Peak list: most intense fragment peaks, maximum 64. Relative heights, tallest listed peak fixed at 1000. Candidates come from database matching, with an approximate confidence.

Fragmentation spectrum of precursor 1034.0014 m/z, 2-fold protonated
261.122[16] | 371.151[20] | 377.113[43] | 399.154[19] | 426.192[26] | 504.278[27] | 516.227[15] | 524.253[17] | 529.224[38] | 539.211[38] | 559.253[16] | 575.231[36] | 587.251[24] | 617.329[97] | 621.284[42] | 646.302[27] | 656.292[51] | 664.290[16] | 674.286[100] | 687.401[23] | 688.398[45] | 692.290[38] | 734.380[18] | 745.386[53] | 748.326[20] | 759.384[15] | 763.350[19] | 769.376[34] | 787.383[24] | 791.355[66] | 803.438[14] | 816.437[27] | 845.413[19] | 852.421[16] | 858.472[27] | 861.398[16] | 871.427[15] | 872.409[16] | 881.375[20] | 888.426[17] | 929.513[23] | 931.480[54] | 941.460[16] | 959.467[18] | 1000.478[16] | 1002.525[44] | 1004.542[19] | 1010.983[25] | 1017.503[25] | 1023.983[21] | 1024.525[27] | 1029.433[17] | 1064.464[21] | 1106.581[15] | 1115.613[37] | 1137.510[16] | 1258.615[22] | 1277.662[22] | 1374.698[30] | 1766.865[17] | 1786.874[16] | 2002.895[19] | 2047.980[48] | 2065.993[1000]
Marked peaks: y6 (617.33); y7 +Q (745.39); y8 +I (858.47); y9 +A (929.51); b7 (748.33); b8 +L (861.40); b10 +EF (1137.51); p-18^2+ (1024.53)
Best hit: VTTMDAELEFAIQPNTTGK at M+1 (possible)
Observed mass: 2065.988 Da (M+1 peak)

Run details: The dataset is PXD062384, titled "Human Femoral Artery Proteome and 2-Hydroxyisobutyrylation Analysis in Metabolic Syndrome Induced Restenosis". The sample was taken from Homo sapiens. Tissue ground in liquid nitrogen, lysed in Triton X-100 buffer with protease inhibitors, acetone precipitated, trypsin digested, reduced and alkylated, desalted on Strata X SPE; Khib peptide enrichment for the modification analysis; timsTOF Pro LC-MS/MS. For digestion, trypsin was used. Source instrument: timsTOF Pro. Fragment m/z values are singly charged equivalents where a charge could be assigned, and as recorded otherwise.